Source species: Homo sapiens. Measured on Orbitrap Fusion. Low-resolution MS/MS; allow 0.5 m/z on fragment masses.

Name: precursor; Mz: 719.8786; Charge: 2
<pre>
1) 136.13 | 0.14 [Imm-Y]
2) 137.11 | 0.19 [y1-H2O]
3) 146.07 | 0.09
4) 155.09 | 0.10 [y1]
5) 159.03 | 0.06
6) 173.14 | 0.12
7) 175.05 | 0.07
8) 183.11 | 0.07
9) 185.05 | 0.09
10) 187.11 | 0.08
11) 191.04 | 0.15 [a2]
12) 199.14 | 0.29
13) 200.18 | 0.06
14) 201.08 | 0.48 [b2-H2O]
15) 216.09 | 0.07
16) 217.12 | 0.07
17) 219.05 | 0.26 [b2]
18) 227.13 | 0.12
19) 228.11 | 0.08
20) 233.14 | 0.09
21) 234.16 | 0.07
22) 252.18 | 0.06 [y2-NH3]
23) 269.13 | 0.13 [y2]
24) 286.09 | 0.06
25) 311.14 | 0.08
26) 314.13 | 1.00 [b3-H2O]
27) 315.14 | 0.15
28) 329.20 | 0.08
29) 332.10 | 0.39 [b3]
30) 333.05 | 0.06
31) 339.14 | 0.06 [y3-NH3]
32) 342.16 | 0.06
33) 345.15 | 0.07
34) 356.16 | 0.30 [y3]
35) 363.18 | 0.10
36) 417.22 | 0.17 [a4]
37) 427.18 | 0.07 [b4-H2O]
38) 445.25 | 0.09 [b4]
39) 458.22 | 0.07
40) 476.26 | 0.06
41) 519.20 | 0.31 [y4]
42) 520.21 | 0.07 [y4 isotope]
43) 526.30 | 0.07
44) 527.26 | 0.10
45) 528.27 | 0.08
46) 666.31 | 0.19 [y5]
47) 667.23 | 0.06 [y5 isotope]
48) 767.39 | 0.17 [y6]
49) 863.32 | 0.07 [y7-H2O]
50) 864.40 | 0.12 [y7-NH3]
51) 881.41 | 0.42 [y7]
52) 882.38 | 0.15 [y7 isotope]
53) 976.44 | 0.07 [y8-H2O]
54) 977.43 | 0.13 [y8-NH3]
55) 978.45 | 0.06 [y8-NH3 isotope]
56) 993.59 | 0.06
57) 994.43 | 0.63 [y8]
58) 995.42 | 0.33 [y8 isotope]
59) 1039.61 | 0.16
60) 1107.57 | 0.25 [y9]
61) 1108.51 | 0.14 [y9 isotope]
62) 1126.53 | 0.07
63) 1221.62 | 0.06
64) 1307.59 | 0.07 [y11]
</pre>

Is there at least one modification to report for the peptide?
Yes, the peptide bears a heavy SILAC label on K12.

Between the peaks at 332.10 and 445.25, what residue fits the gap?
The residue mass of leucine or isoleucine (L/I) is 113.08, which matches the gap of 113.15.

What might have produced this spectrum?
MSLIINTFYSNK(+8)
Match confidence: confident, 99%

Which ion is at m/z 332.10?
m/z 332.10 is identified as b3, representing the first 3 residues (MSL), charge 1+.

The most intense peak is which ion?
The identity of the m/z 314.13 peak is b3-H2O: the first 3 residues (MSL), charge 1+ after loss of water.

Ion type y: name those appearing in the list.
y1, y2, y3, y4, y5, y6, y7, y8, y9 and y11.

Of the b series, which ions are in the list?
b2, b3 and b4.